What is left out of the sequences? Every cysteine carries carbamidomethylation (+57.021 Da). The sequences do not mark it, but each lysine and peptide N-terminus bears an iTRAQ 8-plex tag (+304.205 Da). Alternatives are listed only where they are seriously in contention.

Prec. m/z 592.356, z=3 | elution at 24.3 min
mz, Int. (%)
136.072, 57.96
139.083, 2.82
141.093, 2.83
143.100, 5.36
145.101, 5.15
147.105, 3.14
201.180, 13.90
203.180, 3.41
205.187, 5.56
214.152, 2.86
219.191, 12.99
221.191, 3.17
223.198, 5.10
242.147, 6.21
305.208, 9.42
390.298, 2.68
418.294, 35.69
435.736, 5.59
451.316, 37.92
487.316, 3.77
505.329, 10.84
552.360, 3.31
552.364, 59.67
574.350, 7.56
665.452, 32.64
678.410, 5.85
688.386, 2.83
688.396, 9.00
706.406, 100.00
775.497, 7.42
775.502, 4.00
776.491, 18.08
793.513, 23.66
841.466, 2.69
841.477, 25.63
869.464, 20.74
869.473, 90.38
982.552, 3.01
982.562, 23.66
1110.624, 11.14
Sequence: LSSNYIQLTK (confident)
Mods: only the fixed ones
Formula: C66[13C]14H135N19[15N]2O23
Theoretical neutral mass: 1774.0450 Da
Bond coverage: 8 of 9
Organism: Arachis hypogaea
Measured neutral mass: 1774.046 Da
Annotated peaks: y_1 = 451.316 | y_2 = 552.364 | y_3 = 665.452 | y_4 = 793.513 | b_1 = 418.294 | b_2 = 505.329 | b_4 = 706.406 | b_5 = 869.464 | b_6 = 982.552 | b_7 = 1110.624 | y_4-H2O = 775.497 | y_4-NH3 = 776.491 | b_2-H2O = 487.316 | b_3-H2O = 574.350 | b_4-H2O = 688.396 | a_1 = 390.298 | a_4 = 678.410 | a_5 = 841.477

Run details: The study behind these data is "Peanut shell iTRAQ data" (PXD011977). Biological source: Arachis hypogaea. The proteins underwent trypsin digestion. The data come from TripleTOF 5600.